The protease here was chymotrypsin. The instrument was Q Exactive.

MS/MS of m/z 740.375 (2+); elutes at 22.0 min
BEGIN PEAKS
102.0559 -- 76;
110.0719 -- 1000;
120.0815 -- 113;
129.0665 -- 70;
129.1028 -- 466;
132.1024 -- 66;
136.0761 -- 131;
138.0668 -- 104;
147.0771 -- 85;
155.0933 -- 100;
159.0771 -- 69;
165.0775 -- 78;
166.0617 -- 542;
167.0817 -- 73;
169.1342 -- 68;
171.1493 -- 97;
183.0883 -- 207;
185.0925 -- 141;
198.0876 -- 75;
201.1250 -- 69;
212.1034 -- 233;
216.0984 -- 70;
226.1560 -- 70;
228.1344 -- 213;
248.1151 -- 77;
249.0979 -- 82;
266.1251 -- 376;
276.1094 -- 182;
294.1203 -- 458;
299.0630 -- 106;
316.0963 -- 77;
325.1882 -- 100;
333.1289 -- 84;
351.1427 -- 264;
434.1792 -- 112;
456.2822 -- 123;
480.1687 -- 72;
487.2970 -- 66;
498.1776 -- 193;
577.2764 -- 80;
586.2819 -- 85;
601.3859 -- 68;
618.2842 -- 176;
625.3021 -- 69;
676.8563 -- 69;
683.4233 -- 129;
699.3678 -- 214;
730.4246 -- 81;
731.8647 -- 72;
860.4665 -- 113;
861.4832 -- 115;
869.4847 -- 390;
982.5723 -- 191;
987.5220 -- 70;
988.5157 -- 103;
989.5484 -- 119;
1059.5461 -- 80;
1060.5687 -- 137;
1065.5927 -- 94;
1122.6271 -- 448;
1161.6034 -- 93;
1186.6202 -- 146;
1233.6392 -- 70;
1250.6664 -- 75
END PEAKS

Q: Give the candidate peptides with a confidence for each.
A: (fo)-HQGM(ox)LGERAPNLL
Est. probability: 0.90

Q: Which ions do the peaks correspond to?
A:
- immonium H, 110.0719
- b(1), 166.0617
- b(2), 294.1203
- y(11)-CH4SO, 1122.6271
- y(8), 869.4847
- a(2), 266.1251
- b(3), 351.1427
- internal PN, 212.1034
- internal NL, 228.1344
- b(4), 498.1776
- y(9), 982.5723
- b(2)-H2O, 276.1094
- b(11)++, 618.2842
- y(11), 1186.6202
- y(6), 683.4233
- y(4), 456.2822
- b(4)-CH4SO, 434.1792
- a(1), 138.0668
- internal PNL, 325.1882
- b(3)-H2O, 333.1289
- immonium E, 102.0559
- parent-NH3++, 731.8647
- b(4)-H2O, 480.1687
- y(1), 132.1024

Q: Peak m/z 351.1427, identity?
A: mz=351.1427; ion=b(3); description=the first 3 residues (HQG), charge 1+